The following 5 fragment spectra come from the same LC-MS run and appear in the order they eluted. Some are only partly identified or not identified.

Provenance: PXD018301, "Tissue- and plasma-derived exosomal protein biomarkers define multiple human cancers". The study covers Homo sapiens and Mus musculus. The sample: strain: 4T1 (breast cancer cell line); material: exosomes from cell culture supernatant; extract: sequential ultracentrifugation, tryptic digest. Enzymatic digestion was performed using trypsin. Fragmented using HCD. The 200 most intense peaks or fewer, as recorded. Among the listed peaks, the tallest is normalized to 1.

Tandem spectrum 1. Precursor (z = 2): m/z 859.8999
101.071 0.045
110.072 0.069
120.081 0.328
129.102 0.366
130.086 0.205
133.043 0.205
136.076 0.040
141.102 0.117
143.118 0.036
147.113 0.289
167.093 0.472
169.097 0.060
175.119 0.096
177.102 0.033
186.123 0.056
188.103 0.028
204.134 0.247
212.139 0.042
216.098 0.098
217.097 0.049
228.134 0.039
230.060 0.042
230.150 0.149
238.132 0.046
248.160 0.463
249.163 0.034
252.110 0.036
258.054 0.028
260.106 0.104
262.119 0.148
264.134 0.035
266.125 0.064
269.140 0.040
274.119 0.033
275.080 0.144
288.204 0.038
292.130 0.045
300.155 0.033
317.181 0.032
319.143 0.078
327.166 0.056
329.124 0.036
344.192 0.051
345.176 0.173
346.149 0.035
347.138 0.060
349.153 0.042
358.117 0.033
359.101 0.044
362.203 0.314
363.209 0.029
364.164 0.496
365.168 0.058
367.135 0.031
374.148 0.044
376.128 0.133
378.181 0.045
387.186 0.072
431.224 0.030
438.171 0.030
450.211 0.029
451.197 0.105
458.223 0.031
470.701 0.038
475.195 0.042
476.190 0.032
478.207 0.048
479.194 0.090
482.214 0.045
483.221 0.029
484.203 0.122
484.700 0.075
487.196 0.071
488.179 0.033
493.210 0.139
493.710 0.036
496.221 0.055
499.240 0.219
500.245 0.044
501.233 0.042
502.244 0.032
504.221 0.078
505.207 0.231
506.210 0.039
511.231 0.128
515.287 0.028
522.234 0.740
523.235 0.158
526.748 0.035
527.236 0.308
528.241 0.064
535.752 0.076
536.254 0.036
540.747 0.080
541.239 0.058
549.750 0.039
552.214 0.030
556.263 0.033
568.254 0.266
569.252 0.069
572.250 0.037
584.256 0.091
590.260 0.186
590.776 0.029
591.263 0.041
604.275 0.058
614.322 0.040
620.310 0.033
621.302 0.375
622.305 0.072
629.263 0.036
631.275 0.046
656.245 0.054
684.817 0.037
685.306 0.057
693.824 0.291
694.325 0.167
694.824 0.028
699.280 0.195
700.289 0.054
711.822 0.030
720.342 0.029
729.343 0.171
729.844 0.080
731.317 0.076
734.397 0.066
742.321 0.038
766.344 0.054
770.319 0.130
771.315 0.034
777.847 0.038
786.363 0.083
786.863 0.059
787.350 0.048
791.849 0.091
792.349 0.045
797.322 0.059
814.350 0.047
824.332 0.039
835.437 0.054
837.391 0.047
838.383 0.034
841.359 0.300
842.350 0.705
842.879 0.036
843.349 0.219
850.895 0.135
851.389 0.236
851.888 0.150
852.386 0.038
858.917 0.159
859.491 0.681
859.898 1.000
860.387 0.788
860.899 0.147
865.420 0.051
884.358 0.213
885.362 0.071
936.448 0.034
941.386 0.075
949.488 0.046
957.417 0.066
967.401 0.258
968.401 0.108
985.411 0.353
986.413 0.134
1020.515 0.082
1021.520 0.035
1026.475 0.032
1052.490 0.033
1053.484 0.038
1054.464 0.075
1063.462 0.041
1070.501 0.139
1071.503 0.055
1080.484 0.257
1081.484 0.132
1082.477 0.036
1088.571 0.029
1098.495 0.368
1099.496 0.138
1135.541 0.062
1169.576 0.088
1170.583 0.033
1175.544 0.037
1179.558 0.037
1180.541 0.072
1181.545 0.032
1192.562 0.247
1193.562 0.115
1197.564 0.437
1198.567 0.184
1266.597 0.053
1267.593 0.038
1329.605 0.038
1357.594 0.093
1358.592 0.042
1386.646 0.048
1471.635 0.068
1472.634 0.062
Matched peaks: none
Sequence: not identified

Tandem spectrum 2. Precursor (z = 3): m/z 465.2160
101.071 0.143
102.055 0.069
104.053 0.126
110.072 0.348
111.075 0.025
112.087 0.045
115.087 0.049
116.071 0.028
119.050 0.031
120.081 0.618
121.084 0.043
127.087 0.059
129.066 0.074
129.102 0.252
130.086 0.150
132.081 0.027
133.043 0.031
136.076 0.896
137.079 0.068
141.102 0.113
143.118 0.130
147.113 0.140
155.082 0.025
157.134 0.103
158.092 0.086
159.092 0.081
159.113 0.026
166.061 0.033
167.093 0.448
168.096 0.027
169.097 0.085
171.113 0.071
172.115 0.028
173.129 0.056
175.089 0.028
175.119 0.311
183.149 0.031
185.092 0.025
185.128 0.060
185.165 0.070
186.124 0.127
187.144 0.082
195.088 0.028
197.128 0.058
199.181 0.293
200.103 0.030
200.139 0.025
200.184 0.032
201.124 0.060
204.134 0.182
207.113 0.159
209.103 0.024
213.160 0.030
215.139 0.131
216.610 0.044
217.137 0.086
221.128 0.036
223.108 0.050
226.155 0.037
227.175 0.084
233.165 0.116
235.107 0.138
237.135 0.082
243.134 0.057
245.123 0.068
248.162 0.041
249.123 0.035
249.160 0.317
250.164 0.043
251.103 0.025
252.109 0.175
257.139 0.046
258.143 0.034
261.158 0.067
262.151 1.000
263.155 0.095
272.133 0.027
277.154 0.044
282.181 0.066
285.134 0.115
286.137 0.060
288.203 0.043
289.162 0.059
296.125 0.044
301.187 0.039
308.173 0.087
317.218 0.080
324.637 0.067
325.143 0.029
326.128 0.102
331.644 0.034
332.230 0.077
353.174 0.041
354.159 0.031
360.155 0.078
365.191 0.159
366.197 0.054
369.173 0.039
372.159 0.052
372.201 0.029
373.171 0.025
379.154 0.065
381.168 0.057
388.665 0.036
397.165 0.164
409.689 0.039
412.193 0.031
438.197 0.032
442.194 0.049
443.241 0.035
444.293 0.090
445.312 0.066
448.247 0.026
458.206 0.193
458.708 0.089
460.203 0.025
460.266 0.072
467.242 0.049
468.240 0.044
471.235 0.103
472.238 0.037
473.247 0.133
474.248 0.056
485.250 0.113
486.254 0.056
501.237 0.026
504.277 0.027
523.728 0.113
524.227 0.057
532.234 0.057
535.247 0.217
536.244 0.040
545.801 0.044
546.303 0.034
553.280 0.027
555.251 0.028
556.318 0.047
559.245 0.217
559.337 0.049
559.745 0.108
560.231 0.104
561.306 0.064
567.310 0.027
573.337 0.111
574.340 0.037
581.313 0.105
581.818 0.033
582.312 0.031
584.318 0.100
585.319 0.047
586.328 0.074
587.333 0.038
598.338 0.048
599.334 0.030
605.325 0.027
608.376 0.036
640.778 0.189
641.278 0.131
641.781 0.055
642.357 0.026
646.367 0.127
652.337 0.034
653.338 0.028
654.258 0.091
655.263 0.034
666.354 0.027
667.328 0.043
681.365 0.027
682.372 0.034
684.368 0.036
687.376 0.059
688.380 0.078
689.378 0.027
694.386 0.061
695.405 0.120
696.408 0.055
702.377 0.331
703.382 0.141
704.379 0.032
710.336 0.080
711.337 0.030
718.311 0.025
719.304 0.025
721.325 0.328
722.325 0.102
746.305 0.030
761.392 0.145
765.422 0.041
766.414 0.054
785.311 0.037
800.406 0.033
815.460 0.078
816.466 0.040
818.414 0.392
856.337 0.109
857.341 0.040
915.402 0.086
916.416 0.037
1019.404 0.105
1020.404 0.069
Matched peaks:
y1 +R	175.12
y2 +S	262.15
y5 +GTD	535.25
y6 +W	721.33
y7 +H[Carbamidomethyl]	915.40
y7++	458.21
y8++ +M	523.73
y9++ +A	559.25
y10++ +Y	640.78
b2 +IY	277.15
y1-NH3	158.09
y2-NH3	245.12
y3-NH3	360.16
a2	249.16
AMH[Carbamidomethyl] internal	397.17
YAMH[Carbamidomethyl] internal	560.23
imm M	104.05
imm H	110.07
imm R-NH3	112.09
imm Y	136.08
imm W	159.09
imm H 13C	111.08
imm Y 13C	137.08
a2 13C	250.16
y2 13C	263.16
y7++ 13C	458.71
y8++ 13C	524.23
y9++ 13C	559.75
y10++ 13C	641.28
y10++ 13C2	641.78
y6 13C	722.33
Sequence: IYAMH[Carbamidomethyl]WGTDSR - 0.75

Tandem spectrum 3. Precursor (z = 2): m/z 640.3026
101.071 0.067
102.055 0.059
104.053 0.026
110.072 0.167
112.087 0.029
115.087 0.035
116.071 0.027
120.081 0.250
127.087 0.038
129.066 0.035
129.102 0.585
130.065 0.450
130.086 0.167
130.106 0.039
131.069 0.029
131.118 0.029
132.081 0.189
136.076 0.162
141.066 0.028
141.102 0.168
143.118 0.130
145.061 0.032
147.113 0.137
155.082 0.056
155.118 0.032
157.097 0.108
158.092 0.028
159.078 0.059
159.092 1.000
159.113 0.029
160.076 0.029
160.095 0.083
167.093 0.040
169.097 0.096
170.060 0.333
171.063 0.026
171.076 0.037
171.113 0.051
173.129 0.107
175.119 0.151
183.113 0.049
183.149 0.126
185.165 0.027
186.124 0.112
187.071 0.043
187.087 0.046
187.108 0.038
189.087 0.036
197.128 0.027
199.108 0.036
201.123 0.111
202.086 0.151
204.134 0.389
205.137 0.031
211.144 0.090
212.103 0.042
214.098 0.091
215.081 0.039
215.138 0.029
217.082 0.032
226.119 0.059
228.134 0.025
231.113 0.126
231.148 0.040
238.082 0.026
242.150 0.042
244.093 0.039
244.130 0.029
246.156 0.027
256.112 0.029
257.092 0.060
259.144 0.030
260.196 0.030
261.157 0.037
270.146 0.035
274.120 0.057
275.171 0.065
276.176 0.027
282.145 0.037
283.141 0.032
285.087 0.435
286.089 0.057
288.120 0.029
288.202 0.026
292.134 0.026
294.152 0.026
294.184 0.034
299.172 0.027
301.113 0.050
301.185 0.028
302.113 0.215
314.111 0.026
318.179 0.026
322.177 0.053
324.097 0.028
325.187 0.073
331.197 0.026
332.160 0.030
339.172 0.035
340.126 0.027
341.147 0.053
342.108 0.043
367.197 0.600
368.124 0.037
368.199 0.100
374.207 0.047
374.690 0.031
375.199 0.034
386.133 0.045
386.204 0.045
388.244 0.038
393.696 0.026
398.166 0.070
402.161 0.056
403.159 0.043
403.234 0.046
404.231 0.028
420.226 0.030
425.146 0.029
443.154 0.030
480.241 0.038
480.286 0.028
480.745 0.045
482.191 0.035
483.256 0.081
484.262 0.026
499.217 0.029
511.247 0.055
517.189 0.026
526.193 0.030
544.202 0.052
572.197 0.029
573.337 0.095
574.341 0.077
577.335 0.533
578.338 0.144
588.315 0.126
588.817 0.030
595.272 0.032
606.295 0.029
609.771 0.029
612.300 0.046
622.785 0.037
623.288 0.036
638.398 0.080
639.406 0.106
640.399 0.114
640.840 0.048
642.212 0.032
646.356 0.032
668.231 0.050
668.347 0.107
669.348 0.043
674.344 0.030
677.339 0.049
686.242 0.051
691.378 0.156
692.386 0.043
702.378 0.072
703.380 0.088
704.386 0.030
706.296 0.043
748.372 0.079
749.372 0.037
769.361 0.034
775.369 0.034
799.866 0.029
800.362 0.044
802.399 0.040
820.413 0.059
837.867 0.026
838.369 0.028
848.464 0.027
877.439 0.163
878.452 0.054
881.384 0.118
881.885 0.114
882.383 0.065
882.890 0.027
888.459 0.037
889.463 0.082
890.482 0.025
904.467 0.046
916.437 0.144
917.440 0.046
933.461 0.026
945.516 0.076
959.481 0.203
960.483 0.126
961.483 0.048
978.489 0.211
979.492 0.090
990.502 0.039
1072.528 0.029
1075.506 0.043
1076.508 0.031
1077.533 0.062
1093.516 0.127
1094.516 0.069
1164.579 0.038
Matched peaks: none
Sequence: unknown

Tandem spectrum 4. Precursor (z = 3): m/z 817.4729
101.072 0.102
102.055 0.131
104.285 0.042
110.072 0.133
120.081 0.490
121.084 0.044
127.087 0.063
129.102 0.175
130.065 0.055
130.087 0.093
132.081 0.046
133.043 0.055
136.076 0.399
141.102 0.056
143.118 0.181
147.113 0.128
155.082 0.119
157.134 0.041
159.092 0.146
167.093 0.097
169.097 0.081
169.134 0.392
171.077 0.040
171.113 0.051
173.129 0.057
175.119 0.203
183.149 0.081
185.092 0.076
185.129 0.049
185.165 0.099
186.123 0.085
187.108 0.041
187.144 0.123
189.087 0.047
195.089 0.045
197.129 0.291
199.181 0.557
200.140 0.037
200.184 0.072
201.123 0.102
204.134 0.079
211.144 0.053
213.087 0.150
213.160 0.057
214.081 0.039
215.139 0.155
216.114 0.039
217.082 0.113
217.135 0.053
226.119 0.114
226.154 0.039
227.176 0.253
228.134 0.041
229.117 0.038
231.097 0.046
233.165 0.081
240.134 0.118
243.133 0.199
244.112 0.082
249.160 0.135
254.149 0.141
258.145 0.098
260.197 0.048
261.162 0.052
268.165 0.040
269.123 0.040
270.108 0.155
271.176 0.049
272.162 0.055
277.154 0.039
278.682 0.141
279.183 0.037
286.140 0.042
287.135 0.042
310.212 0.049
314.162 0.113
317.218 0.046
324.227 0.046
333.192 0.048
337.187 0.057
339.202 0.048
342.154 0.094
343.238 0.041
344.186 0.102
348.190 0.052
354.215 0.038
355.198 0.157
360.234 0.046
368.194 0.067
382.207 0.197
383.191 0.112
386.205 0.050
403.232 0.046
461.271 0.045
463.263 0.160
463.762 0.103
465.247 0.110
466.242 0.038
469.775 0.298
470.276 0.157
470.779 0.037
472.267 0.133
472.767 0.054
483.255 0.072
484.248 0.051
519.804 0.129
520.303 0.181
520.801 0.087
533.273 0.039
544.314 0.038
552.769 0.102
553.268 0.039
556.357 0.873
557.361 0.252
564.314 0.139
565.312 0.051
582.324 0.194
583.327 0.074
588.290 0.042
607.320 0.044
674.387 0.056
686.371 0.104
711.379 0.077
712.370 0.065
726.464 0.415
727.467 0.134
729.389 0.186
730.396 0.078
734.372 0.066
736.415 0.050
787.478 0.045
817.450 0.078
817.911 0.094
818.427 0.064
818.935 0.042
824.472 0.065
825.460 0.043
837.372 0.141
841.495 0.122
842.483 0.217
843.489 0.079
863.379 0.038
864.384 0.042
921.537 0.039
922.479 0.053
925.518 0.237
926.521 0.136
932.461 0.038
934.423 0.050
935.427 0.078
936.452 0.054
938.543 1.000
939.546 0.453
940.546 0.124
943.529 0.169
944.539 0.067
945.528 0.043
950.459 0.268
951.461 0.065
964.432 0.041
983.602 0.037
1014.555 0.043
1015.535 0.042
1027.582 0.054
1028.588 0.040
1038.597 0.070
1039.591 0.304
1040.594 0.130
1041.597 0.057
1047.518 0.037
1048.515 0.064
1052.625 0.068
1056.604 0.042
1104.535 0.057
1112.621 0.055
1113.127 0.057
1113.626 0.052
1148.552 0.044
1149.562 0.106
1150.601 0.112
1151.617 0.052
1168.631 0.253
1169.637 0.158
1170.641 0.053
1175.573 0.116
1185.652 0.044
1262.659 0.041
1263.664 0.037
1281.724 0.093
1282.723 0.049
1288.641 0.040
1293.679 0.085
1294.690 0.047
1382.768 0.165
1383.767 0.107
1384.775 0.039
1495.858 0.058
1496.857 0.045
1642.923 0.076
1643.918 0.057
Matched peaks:
y1 +R	175.12
y2 +K[Carbamidomethyl]	360.23
y4 +PV	556.36
y4++	278.68
y6 +GI	726.46
y7 +D	841.50
y8 +P	938.54
y8++	469.78
y9 +T	1039.59
y9++	520.30
y10 +E	1168.63
y11 +I	1281.72
y12 +T	1382.77
y13 +I	1495.86
y14 +F	1642.92
y18++	1014.56
y20++ +PV	1112.62
b2 +LL	227.18
b3 +P	324.23
y7-NH3	824.47
a2	199.18
PVG internal	254.15
GIP internal	268.17
GQT-H2O internal	269.12
PDG internal	270.11
DGI internal	286.14
GQT internal	287.14
LPV internal	310.21
TVF internal	348.19
PVGQ internal	382.21
PDGI internal	383.19
VGQT internal	386.21
PVGQT internal	483.26
PVGQTV internal	582.32
imm Q	101.07
imm E	102.06
imm F	120.08
imm F 13C	121.08
a2 13C	200.18
y4++ 13C	279.18
y8++ 13C	470.28
y8++ 13C2	470.78
y9++ 13C	520.80
y4 13C	557.36
PVGQTV internal 13C	583.33
y6 13C	727.47
y8 13C	939.55
y8 13C2	940.55
y9 13C	1040.59
y9 13C2	1041.60
y20++ 13C	1113.13
y20++ 13C2	1113.63
y10 13C	1169.64
y10 13C2	1170.64
y11 13C	1282.72
y12 13C	1383.77
y12 13C2	1384.78
y13 13C	1496.86
y14 13C	1643.92
Sequence: LLPVGQTVFITIETPDGIPVK[Carbamidomethyl]R - 0.70

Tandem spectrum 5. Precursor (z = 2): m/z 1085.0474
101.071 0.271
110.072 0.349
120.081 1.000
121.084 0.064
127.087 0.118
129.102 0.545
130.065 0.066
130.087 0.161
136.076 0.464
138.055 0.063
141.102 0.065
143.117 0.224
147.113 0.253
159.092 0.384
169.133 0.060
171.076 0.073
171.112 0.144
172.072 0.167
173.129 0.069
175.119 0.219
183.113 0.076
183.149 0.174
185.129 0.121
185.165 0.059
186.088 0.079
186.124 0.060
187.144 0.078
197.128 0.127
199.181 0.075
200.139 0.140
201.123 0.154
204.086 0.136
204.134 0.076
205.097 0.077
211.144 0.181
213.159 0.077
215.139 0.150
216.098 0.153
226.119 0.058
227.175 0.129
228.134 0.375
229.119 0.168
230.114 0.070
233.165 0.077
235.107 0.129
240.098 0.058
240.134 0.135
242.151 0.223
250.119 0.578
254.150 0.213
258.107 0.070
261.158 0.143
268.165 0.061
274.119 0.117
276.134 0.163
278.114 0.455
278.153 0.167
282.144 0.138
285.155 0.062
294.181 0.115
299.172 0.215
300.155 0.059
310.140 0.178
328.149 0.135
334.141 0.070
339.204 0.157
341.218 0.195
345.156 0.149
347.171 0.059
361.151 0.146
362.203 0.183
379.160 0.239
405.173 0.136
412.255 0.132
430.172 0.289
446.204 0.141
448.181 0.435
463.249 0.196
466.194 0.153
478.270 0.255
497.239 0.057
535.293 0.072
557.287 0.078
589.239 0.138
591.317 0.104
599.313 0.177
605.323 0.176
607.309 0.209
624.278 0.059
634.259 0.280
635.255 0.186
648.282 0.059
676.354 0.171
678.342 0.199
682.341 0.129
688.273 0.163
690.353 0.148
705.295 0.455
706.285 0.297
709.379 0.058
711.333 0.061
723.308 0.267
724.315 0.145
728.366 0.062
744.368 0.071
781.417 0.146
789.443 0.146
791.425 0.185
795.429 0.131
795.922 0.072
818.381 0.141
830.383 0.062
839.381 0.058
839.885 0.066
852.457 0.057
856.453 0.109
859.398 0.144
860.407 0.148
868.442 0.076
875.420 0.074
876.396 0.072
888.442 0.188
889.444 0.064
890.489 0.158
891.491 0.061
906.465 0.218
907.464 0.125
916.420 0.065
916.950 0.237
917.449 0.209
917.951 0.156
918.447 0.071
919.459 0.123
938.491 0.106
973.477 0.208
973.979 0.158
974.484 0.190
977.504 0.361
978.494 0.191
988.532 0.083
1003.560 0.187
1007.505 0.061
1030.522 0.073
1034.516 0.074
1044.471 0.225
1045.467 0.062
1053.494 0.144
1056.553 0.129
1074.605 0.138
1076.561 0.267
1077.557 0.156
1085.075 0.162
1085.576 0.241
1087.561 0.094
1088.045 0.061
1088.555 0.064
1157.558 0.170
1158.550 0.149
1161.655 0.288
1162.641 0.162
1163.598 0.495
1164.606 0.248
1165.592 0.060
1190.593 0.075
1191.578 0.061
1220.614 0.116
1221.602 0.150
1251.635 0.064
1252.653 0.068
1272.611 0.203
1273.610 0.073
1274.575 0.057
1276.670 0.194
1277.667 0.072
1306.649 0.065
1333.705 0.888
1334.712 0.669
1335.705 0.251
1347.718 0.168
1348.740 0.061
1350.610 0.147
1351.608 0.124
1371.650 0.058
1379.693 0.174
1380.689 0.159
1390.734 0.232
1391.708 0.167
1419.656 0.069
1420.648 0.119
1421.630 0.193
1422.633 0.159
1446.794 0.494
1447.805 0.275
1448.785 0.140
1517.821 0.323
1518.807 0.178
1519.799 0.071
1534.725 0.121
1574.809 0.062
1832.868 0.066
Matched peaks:
y1 +K	147.11
y2 +M	278.15
y4 +SI	478.27
y5 +E	607.31
y6 +A	678.34
y7 +L	791.43
y8 +D	906.47
y9 +A	977.50
y10 +V	1076.56
y11 +S	1163.60
y12 +L	1276.67
y13 +G	1333.71
y14 +I	1446.79
y15 +A	1517.82
y16++ +W	852.46
b2 +[Carbamidomethyl]-GY	278.11
b3 +T	379.16
b4 +S	466.19
b6 +WA	723.31
y1-H2O	129.10
y1-NH3	130.09
y8-H2O	888.44
b3-H2O	361.15
b4-H2O	448.18
b5-H2O	634.26
b6-H2O	705.30
b7-H2O	818.38
b8-H2O	875.42
a2	250.12
AIG internal	242.15
ADL internal	300.16
SWA internal	345.16
TSWA internal	446.20
imm Y	136.08
imm W	159.09
b6 13C	724.32
y8-H2O 13C	889.44
y8 13C	907.46
y10 13C	1077.56
y11 13C	1164.61
y12 13C	1277.67
y13 13C	1334.71
y13 13C2	1335.71
y14 13C	1447.81
Sequence: [Carbamidomethyl]-GYTSWAIGLSVADLAESIMK - 0.60